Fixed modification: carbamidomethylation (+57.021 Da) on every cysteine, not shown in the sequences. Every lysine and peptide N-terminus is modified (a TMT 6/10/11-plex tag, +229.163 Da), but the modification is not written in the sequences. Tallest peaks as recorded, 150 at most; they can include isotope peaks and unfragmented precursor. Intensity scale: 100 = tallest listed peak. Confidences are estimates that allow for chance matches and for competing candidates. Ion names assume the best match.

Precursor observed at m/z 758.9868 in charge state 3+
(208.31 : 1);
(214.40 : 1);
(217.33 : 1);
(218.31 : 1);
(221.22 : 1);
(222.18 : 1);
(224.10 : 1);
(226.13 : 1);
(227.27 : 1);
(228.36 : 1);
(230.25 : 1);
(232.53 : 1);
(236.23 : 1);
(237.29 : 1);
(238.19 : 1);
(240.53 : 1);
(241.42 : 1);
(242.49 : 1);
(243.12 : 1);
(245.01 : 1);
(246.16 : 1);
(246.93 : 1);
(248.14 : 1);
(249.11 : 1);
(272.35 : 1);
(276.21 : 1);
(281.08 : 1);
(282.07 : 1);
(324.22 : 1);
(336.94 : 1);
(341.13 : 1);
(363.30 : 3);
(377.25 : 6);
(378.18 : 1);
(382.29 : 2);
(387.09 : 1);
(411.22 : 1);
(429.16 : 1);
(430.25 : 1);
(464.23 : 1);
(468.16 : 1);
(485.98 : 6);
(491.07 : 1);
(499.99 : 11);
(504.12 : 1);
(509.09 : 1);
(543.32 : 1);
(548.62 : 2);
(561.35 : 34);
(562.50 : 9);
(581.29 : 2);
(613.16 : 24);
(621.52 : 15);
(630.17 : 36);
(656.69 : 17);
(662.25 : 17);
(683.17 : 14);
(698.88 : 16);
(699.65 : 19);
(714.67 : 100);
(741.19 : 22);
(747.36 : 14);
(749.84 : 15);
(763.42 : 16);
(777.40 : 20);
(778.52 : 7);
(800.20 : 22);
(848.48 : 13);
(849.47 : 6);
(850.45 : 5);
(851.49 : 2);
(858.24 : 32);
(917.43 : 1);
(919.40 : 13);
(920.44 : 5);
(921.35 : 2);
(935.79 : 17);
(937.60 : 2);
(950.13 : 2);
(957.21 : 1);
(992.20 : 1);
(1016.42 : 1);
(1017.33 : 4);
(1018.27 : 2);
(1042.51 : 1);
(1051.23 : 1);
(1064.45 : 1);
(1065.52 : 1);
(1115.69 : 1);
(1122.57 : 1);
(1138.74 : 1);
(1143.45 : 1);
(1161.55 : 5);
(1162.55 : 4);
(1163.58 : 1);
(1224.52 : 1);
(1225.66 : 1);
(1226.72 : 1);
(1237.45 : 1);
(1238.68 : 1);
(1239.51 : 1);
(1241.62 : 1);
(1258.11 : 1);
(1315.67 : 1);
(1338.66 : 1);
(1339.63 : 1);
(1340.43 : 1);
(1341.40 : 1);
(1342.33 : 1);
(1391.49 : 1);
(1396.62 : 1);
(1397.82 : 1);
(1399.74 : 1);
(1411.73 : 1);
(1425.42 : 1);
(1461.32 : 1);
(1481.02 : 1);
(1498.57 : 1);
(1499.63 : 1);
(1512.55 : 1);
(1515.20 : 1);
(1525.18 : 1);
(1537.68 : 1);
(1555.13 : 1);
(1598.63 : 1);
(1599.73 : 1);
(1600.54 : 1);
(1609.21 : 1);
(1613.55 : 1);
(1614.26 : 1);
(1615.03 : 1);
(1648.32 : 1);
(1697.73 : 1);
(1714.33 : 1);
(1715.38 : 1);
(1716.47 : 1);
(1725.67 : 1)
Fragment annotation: 714.67 b10^2+; 630.17 y12^2+; 561.35 y5; 858.24 b13^2+; 741.19 b11-H2O^2+ or b11-NH3^2+; 777.40 y7; 763.42 b4; 749.84 b11^2+; 919.40 b6-H3PO4; 848.48 y8; 562.50 y5 M+1; 778.52 y7 M+1; 849.47 y8 M+1; 377.25 b1; 850.45 b5; 1161.55 y11; 920.44 b6-H3PO4 M+1; 1017.33 b6; 1162.55 y11 M+1; 363.30 y3; 1018.27 b6 M+1; 950.13 y17^2+; 851.49 b5 M+1; 581.29 y11^2+; 378.18 b1 M+1
Possible identities:
  M[Oxidation]PCESS[Phospho]PPESADTPTSTR (95%)
  M[Oxidation]PCES[Phospho]SPPESADTPTSTR (5%)
Positional isomers that this scan does not fully resolve.
Mods: oxidation on M1 and phosphorylation on S6
Molecular formula: C85[13C]4H145N23[15N]O39PS2
Precursor error: +0.1 ppm
Cleavages seen: 9 of 17
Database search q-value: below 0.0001
Measured neutral mass: 2273.939 Da

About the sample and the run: Species of origin: Homo sapiens. Conditions of this sample: strain: ALL-5 primary acute lymphoblastic leukemia cells; material: cells (G1 phase, elutriated); health: acute lymphoblastic leukemia; medium: Iscove's Modified Dulbecco's Medium with supplements; extract: phosphopeptide enriched (TiO2 and Fe-NTA). The protein sample was treated with trypsin for digestion. Measurements were performed with Orbitrap Fusion Lumos as the instrument. MS2 resolution: low (0.5 m/z tolerance).